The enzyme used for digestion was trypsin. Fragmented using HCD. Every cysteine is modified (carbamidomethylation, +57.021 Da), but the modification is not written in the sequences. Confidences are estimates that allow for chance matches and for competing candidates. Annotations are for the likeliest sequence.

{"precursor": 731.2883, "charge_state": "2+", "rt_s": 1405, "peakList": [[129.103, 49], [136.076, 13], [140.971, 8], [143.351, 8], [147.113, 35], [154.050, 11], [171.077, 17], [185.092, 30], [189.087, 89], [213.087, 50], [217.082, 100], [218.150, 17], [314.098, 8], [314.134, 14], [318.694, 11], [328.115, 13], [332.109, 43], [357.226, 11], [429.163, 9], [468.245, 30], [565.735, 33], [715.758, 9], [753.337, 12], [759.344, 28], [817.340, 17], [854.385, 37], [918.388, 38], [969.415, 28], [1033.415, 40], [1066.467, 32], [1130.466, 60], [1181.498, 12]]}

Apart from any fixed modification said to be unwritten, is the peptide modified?
Yep: oxidation on M8.

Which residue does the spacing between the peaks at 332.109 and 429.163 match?
The separation is 97.054, consistent with proline (P) at residue mass 97.053.

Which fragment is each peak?
129.103 (y1-H2O) | 136.076 (imm Y) | 147.113 (y1) | 185.092 (internal-DP-CO) | 189.087 (a2) | 213.087 (internal-DP) | 217.082 (b2) | 218.150 (y2) | 314.098 (b3-H2O) | 314.134 (internal-PDT) | 328.115 (internal-DPD) | 332.109 (b3) | 429.163 (b4) | 468.245 (y4) | 565.735 (y10^2) | 753.337 (y7-CH4SO) | 817.340 (y7) | 854.385 (y8-CH4SO) | 918.388 (y8) | 969.415 (y9-CH4SO) | 1033.415 (y9) | 1066.467 (y10-CH4SO) | 1130.466 (y10) | 1181.498 (y11-CH4SO)

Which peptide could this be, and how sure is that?
SEDPDTSM(+15.99)DSYAK
How sure: secure